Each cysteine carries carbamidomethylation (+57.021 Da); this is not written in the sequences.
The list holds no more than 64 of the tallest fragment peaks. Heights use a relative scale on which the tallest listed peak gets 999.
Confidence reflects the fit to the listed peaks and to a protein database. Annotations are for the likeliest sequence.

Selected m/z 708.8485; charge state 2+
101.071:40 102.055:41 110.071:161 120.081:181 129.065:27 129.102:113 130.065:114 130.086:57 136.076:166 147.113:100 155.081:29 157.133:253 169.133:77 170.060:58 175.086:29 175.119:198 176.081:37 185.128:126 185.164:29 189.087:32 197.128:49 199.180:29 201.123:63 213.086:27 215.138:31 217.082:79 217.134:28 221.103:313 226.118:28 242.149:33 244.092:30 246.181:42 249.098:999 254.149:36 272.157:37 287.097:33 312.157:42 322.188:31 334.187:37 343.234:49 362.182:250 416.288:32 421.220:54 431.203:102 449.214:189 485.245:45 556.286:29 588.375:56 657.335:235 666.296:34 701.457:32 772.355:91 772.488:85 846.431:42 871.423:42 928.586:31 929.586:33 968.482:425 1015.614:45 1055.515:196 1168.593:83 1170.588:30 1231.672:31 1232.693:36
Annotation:
101.071 → immonium Q
110.071 → immonium H
120.081 → immonium F
136.076 → immonium Y
169.133 → PV-CO internal
175.119 → y1
189.087 → DT-CO internal
197.128 → PV internal
201.123 → LS internal
217.082 → DT internal
221.103 → a2
249.098 → b2
312.157 → PVD internal
322.188 → y2
334.187 → a3
362.182 → b3
421.220 → a4
431.203 → b8++
449.214 → b4
485.245 → y3
556.286 → y4
657.335 → y5
772.355 → y6
871.423 → y7
968.482 → y8
1055.515 → y9
1168.593 → y10
Peptide call: (-17.03)-QHLSPVDTAYFR (0.99)
Modified residues: cyclisation to pyroglutamate on the N-terminus; Formula: C65H93N17O19; Theoretical neutral mass: 1415.6834 Da; Error: -0.6 ppm; Intensity explained: 69%; Protein match: Alanine--glyoxylate aminotransferase 2, mitochondrial (Agxt2, Q3UEG6); Location: 71-82

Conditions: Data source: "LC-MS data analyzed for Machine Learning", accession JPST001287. The sample was sourced from Mus musculus. Conditions of this sample: strain: C57BL/6; material: liver; health: healthy adult male; extract: tryptic and Lys-C peptides. The proteins had been digested by trypsin. Mass spectrometer: Q Exactive.